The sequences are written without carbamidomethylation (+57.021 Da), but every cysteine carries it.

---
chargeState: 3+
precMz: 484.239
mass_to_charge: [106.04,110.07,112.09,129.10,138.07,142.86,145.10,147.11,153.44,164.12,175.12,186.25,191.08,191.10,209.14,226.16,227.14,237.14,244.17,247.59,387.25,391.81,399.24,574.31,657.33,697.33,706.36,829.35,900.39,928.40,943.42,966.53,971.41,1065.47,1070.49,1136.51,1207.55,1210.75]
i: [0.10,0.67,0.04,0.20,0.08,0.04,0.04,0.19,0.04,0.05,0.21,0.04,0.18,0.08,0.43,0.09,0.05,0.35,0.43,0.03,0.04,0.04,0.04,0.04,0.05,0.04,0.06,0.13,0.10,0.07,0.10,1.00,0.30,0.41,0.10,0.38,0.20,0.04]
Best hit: HVAENRDQDAAPK, 99%
Chemical formula: C59H95N21O22; Monoisotopic mass: 1449.6961 Da; Cleavages seen: 6 of 12; Species: Streptomyces rimosus
Assigned peaks:
H immonium: 110.07
R-NH3 immonium: 112.09
y1-H2O: 129.10
y1: 147.11
a2: 209.14
y2-H2O: 226.16
y2-NH3: 227.14
b2: 237.14
y2: 244.17
y12(2+): 657.33
b9: 1065.47
b10: 1136.51
b11: 1207.55

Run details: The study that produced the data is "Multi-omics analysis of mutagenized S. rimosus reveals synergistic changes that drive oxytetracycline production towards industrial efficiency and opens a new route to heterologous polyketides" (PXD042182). The analysed material came from Streptomyces rimosus subsp. rimosus. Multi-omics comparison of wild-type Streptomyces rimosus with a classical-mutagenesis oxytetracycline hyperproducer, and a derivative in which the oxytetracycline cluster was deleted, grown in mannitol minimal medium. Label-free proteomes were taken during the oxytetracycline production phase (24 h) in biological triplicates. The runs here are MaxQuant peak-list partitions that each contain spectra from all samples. Experimental condition: material: cells. Digested with trypsin. The measurements were made on Q Exactive HF. These are deconvoluted peaks, so an ion of higher charge, the precursor included, can appear at its 1+ m/z.